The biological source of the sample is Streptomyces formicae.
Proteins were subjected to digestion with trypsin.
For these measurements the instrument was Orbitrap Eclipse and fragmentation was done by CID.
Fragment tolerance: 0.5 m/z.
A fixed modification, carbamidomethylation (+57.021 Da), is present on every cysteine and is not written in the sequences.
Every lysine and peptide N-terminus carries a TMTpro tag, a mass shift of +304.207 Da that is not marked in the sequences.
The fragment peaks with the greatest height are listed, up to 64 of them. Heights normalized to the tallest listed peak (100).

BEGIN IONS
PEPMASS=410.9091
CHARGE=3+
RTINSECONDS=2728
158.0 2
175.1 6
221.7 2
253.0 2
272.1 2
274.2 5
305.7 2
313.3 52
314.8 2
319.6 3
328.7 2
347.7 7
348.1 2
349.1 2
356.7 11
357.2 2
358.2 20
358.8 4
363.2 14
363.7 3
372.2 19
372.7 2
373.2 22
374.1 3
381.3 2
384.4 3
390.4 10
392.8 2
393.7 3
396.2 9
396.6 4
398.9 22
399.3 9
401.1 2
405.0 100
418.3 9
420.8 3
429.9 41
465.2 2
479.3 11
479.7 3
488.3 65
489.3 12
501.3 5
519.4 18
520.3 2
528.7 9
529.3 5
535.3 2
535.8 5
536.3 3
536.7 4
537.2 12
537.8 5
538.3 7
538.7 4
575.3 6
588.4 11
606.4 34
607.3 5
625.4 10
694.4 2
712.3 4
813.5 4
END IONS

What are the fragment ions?
  175.1 y1
  274.2 y2
  313.3 y5²⁺
  356.7 y6²⁺
  363.2 b4-H2O²⁺
  372.2 b4²⁺
  373.2 y3
  374.1 y3 isotope
  390.4 a1
  405.0 parent-H2O³⁺
  418.3 b1
  429.9 b5²⁺
  479.3 b6²⁺
  488.3 y4
  489.3 y4 isotope
  501.3 b2-H2O
  519.4 b2
  520.3 b2 isotope
  528.7 b7²⁺
  588.4 b3-H2O
  606.4 b3
  625.4 y5
  712.3 y6
  813.5 y7

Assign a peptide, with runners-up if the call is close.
{"LTSHDVVR": "99%"}

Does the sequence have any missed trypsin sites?
No site was missed.

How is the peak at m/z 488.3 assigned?
m/z 488.3 is assigned as y4, that is, the last 4 residues (DVVR), charge 1+.